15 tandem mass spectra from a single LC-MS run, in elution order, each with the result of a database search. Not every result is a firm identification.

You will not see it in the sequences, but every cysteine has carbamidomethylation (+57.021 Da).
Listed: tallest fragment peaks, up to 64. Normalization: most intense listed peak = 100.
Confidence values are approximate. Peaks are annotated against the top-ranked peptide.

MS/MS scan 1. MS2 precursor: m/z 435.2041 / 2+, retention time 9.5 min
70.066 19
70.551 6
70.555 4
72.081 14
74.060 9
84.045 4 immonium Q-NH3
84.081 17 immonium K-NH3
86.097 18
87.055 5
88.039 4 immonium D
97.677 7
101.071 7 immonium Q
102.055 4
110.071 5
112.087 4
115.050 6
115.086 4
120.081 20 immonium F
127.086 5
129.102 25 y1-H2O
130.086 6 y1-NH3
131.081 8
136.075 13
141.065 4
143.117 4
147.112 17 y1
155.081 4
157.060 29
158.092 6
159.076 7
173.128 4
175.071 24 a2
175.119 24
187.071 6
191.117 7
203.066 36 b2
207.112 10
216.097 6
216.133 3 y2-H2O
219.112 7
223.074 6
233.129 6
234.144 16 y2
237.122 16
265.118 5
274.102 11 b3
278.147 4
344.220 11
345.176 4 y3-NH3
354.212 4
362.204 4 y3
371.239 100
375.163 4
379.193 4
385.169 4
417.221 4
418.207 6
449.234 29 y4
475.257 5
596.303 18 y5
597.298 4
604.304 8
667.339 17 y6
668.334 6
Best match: SDAFSQSK
Estimated probability: 99%
Next best: -
Molecular formula: C36H56N10O15; Precursor error: +1.1 ppm; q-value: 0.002; Observed mass: 868.394 Da

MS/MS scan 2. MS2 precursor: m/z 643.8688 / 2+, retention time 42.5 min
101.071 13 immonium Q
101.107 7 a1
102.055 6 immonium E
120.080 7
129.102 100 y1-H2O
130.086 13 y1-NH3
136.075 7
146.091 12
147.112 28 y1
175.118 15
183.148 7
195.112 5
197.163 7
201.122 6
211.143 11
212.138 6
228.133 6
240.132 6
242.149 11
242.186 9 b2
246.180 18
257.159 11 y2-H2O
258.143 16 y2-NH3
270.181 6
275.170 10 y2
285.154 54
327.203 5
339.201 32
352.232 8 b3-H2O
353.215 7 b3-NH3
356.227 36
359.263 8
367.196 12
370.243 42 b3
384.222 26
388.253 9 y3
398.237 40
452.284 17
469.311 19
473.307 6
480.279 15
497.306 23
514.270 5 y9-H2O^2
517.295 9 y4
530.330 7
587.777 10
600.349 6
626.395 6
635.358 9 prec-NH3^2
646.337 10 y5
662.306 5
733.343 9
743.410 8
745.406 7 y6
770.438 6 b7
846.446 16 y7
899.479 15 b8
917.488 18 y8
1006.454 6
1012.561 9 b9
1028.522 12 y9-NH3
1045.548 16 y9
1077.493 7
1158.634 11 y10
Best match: KLQATVQ[Deamidated]ELQK
Estimated probability: 99%
Next best: -
Molecular formula: C56H99N15O19; Precursor error: -0.9 ppm; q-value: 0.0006; Observed mass: 1285.723 Da

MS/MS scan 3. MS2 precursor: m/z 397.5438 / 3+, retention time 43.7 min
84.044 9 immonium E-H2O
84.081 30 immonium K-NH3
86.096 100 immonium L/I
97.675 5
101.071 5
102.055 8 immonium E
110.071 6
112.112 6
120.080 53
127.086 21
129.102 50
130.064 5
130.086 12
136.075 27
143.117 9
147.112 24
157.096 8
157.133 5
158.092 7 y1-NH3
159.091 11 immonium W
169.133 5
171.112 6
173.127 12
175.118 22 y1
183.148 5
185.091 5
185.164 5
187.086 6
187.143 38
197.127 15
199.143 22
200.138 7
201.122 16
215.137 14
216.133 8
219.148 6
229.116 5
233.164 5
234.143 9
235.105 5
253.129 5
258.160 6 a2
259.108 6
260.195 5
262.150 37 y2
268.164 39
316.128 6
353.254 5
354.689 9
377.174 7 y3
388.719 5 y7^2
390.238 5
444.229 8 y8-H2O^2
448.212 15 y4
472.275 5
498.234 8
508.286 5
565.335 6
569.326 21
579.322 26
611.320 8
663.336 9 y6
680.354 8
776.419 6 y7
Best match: VWELSKAN[Deamidated]SR
Estimated probability: 99%
Next best: -
Molecular formula: C52H83N15O17; Precursor error: +0.4 ppm; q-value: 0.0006; Observed mass: 1189.610 Da

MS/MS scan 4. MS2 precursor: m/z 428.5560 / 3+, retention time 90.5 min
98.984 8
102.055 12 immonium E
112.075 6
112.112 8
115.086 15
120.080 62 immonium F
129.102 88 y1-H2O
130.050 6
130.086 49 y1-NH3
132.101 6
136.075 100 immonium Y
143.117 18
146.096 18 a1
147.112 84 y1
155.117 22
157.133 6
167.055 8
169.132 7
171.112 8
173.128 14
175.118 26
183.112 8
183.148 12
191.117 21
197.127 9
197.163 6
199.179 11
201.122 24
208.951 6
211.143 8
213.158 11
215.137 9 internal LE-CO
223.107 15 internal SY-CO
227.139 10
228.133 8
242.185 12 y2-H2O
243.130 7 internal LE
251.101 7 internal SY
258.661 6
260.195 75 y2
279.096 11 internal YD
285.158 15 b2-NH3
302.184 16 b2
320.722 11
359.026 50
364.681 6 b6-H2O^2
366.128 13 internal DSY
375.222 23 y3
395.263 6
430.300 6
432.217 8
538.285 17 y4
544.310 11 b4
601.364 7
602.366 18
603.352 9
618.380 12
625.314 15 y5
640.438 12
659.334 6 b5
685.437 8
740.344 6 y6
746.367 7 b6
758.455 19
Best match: [Delta:H(2)C(2)]-FKLEDSYDLK
Estimated probability: 85%
Next best: -
Precursor error: +1.3 ppm; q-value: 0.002; Observed mass: 1282.646 Da

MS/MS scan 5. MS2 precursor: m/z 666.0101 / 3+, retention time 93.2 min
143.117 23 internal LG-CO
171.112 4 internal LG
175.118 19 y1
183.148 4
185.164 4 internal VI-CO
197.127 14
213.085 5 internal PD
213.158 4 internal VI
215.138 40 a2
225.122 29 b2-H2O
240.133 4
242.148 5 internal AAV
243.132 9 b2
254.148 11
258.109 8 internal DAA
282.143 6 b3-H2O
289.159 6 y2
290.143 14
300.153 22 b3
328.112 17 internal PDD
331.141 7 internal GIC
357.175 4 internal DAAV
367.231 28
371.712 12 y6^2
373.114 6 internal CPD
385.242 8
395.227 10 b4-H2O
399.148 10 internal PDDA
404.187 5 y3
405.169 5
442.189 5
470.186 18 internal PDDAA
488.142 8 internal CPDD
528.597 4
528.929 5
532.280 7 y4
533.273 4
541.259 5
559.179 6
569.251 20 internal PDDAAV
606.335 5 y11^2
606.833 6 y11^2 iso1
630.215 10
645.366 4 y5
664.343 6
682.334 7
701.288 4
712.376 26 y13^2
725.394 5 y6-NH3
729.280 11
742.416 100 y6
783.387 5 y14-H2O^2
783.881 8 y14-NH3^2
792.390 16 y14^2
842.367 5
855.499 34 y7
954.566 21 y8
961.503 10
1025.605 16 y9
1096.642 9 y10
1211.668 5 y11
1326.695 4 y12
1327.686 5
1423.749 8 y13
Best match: ELGICPDDAAVIPIKN[Deamidated]NR
Estimated probability: 55%
Next best: ELGICPDDAAVIPIKNN[Deamidated]R (confidence 40%)
Too few site-determining ions to place the modification firmly.
Observed mass: 1995.008 Da

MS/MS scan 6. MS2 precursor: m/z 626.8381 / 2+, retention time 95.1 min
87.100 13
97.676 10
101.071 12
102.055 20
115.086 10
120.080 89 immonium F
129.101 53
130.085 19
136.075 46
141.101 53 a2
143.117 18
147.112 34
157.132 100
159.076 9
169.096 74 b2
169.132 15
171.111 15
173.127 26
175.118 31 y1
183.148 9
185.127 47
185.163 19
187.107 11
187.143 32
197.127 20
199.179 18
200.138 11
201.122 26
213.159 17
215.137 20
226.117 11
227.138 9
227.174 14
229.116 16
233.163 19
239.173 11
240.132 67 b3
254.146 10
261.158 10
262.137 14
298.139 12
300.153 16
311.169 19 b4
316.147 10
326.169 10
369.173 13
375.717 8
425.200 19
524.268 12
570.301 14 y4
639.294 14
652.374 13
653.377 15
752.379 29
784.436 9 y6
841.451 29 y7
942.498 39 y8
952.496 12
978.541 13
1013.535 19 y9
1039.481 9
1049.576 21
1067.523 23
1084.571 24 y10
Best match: [Delta:H(2)C(2)]-AAAATGTIFTFR
Estimated probability: 85%
Next best: -
Precursor error: +0.4 ppm; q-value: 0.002; Observed mass: 1251.662 Da

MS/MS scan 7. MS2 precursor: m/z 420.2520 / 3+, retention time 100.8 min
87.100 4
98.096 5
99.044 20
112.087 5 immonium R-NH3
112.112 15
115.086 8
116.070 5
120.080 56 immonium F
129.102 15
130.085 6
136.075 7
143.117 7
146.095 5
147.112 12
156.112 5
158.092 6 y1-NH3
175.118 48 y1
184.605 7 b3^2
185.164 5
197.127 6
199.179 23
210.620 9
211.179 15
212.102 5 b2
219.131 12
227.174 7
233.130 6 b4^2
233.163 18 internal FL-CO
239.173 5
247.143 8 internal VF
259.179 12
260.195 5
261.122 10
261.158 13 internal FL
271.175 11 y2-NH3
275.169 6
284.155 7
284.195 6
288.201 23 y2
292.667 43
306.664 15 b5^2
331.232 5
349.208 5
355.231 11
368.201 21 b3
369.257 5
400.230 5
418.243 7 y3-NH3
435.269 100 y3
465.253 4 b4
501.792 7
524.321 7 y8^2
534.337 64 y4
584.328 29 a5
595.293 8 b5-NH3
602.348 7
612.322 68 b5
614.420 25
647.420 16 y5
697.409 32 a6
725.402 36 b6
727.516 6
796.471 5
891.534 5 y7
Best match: [Delta:H(2)C(2)]-ANRPFLVFIR
Estimated probability: 90%
Next best: -
Precursor error: -0.3 ppm; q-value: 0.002; Observed mass: 1257.734 Da

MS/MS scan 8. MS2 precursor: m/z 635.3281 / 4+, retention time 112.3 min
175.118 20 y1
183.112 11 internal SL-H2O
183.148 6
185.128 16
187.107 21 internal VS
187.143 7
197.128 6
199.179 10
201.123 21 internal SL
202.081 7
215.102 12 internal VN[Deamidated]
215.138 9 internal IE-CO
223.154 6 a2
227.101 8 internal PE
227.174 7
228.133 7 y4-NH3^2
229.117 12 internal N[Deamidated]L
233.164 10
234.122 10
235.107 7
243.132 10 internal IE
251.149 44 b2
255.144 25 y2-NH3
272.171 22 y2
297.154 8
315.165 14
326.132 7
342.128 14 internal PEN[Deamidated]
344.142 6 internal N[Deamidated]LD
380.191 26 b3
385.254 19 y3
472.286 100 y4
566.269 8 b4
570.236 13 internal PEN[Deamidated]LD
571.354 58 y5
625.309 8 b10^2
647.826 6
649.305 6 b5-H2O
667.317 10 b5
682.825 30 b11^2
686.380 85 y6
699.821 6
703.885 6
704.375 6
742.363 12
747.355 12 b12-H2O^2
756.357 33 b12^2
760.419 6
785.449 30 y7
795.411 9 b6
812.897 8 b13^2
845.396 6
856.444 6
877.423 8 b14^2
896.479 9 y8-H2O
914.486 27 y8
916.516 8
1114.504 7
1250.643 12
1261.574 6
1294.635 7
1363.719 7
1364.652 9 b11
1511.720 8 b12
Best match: LHEWTKPEN[Deamidated]LDFIEVN[Deamidated]VSLPR
Estimated probability: 95%
Next best: -
Molecular formula: C116H176N28O36; Precursor error: +1.2 ppm; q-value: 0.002; Observed mass: 2537.283 Da

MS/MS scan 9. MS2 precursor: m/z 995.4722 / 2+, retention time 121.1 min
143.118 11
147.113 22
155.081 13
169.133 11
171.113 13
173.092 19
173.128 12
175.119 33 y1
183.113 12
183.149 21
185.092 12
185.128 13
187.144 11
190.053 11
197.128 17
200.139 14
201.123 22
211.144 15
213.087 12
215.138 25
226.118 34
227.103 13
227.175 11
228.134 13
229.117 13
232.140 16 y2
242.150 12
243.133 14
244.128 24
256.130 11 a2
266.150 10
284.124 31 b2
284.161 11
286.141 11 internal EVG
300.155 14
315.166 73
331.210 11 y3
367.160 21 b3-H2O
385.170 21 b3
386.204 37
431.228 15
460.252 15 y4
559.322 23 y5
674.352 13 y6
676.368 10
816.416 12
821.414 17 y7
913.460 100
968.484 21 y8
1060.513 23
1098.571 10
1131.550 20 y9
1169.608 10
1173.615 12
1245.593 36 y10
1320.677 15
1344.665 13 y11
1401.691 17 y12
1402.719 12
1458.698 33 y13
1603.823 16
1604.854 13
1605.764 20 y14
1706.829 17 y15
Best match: [Delta:H(2)C(2)]-EQTFGGVNYFFDVEVGR
Estimated probability: 85%
Next best: -
Precursor error: +1.5 ppm; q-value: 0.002; Observed mass: 1988.930 Da

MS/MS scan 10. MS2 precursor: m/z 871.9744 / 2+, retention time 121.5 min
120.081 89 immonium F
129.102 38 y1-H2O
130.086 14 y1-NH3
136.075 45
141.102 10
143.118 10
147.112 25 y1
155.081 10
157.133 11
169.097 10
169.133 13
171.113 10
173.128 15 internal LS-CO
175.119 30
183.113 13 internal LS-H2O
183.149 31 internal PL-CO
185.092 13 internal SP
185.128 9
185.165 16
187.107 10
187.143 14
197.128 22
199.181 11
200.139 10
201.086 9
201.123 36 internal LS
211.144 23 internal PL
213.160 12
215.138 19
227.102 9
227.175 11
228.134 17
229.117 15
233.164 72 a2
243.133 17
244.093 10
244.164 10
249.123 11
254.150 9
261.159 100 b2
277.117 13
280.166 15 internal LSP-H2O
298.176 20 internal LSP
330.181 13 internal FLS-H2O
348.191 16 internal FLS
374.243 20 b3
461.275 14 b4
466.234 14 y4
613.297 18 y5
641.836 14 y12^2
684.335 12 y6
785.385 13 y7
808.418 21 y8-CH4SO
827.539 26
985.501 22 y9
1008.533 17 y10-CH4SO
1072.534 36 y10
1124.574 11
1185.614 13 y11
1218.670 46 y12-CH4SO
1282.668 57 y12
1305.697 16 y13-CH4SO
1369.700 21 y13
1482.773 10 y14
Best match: IFLSPLSISTAFAM[Oxidation]TK
Estimated probability: 99%
Next best: -
Molecular formula: C81H131N17O23S; Precursor error: +1.0 ppm; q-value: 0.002; Observed mass: 1741.934 Da

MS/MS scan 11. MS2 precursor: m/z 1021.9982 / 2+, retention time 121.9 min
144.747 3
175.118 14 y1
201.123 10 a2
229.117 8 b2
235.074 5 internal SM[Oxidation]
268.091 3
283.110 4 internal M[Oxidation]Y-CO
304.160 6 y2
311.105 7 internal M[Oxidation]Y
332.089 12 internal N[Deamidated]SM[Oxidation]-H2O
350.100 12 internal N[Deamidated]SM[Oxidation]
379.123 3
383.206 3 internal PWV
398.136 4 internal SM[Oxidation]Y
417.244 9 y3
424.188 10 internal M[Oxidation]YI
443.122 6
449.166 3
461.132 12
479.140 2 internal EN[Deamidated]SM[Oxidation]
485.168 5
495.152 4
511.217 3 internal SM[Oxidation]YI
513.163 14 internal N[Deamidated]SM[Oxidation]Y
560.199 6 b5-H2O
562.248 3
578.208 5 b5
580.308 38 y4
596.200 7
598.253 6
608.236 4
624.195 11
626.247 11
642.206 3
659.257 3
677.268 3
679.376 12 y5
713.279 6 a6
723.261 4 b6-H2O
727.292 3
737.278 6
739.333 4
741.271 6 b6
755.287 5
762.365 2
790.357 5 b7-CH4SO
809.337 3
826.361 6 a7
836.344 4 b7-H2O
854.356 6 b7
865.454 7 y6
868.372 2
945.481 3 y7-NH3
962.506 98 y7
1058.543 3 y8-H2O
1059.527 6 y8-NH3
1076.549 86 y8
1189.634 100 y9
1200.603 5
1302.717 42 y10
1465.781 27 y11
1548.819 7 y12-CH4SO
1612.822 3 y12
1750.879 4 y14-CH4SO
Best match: VEN[Deamidated]SM[Oxidation]YIINPWVYLER
Estimated probability: 98%
Next best: -
Molecular formula: C94H139N21O28S; Precursor error: -0.0 ppm; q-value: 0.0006; Observed mass: 2041.982 Da

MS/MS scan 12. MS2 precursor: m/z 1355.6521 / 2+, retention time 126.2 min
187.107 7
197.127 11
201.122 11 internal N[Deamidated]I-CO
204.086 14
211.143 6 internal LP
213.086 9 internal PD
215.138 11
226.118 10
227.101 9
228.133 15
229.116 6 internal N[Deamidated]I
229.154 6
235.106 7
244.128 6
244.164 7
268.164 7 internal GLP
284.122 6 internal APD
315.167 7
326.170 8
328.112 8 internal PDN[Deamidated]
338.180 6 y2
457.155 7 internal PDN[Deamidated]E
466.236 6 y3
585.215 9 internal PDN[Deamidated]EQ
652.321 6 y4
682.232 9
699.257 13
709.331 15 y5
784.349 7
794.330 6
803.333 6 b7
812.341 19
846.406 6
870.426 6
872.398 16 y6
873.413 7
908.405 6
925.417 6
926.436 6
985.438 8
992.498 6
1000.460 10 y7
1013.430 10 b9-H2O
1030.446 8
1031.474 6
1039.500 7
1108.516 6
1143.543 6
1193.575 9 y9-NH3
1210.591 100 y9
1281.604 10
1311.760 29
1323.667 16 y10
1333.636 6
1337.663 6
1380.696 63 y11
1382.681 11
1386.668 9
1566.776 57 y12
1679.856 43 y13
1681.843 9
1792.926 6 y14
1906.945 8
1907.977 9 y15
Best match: FAPDN[Deamidated]EQN[Deamidated]ILWGLPLQYGWQYR
Estimated probability: 30%
Next best: FAPDNEQN[Deamidated]ILWGLPLQYGWQYR isolated at M+1 (confidence 25%); FAPDNEQ[Deamidated]N[Deamidated]ILWGLPLQYGWQYR (confidence 20%); FAPDN[Deamidated]EQNILWGLPLQYGWQYR isolated at M+1 (confidence 15%)
Observed mass: 2709.290 Da

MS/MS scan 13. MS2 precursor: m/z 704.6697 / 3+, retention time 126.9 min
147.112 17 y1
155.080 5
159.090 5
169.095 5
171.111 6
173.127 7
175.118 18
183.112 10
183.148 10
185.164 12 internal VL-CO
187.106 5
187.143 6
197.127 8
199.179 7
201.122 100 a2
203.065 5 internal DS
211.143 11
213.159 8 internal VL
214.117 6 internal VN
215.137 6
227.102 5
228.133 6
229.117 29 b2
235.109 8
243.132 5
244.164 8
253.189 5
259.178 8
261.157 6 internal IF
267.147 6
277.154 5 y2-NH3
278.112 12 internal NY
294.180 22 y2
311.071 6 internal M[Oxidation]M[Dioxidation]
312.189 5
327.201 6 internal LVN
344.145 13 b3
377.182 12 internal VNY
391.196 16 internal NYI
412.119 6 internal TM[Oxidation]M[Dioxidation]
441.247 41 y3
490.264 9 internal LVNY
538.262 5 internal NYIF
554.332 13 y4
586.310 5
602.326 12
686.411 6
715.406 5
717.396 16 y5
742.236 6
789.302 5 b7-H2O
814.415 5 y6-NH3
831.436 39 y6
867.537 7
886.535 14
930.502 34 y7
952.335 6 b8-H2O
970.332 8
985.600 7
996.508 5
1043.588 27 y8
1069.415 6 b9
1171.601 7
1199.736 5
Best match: DLDSQTM[Oxidation]M[Dioxidation]VLVNYIFFK
Estimated probability: 90%
Next best: -
Molecular formula: C95H146N20O30S2; Precursor error: -3.9 ppm; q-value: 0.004; Observed mass: 2110.987 Da

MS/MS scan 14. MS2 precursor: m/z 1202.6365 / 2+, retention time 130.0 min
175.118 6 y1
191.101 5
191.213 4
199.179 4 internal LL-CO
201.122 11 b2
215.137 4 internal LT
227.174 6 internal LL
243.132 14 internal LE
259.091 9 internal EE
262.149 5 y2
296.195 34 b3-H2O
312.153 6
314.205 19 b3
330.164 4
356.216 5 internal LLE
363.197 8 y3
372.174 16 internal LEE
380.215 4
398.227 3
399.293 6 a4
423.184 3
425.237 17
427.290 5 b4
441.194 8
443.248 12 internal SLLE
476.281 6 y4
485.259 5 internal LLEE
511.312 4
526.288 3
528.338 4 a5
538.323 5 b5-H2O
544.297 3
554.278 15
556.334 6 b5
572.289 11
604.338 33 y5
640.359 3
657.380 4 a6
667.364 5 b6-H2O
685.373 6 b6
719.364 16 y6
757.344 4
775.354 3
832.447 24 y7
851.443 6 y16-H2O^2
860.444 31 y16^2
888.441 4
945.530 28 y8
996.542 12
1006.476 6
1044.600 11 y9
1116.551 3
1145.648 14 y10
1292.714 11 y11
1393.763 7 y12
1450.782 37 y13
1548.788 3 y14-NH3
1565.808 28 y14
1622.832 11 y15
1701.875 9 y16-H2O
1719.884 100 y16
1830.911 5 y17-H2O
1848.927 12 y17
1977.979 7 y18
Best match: LSLLEEPGN[Deamidated]GTFTVILN[Deamidated]QLTSR
Estimated probability: 98%
Next best: -
Molecular formula: C106H174N26O37; Precursor error: +2.1 ppm; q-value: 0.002; Observed mass: 2403.258 Da

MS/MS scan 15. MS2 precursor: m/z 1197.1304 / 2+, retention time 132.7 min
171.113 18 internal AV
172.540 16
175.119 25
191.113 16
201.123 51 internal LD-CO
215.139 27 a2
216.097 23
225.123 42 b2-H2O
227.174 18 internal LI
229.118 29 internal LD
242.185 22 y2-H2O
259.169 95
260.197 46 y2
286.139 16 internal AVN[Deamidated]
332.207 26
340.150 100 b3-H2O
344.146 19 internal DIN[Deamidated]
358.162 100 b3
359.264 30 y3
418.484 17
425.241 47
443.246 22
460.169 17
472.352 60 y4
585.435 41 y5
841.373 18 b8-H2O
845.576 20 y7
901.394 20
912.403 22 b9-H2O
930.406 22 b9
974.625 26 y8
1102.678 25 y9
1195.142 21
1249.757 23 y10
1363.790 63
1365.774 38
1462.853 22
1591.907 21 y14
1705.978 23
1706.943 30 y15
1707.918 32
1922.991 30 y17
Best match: ELDIN[Deamidated]TDGAVN[Deamidated]FQEFLILVIK
Estimated probability: 55%
Next best: ELDIN[Deamidated]TDGAVNFQEFLILVIK isolated at M+1 (confidence 45%)
The extra dalton could be deamidation or an isotope peak.
Observed mass: 2392.246 Da

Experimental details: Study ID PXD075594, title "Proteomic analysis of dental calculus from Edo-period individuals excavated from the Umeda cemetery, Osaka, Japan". Species of origin: Homo sapiens. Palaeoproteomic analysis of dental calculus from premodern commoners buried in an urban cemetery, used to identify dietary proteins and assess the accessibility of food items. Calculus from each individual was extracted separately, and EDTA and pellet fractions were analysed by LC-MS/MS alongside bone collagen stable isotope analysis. Sample conditions: material: dental calculus (archaeological). Digestion was done with trypsin. MS/MS on Q Exactive Plus, fragmentation by HCD.